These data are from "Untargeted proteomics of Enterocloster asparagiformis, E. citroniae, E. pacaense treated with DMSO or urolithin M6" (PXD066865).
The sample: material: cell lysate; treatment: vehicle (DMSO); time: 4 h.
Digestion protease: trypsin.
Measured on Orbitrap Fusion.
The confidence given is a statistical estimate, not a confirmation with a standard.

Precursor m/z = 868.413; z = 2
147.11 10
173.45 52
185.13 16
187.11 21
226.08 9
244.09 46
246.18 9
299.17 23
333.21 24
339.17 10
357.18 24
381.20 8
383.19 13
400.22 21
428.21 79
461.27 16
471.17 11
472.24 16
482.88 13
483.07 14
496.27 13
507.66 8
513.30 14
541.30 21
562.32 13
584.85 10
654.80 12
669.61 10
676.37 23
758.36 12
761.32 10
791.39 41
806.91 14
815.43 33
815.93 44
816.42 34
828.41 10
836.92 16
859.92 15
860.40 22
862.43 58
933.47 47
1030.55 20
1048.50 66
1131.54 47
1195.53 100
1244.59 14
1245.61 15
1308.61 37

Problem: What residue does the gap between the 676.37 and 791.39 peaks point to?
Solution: Observed 115.02, residue mass 115.03, matched to asparagine (N) with deamidation.

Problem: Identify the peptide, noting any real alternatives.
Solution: LANEIM(+15.99)DAAN(+0.98)NTGASVK
Confidence: very likely, 90%
Next best: LANEIM(+15.99)DAANN(+0.98)TGASVK - long shot, 5%

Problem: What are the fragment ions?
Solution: y1 = 147.11, b2 = 185.13, SV internal = 187.11, NE-H2O internal = 226.08, NE internal = 244.09, y2 = 246.18, b3 = 299.17, y3 = 333.21, NEI-H2O internal = 339.17, NEI internal = 357.18, a4 = 400.22, b4 = 428.21, y5 = 461.27, a5 = 513.30, b5 = 541.30, y6 = 562.32, y13++ = 654.80, y7 = 676.37, y8 = 791.39, y9 = 862.43, y10 = 933.47, y11 = 1048.50, y12 = 1195.53, y13 = 1308.61

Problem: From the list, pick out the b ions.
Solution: b2, b3, b4 and b5.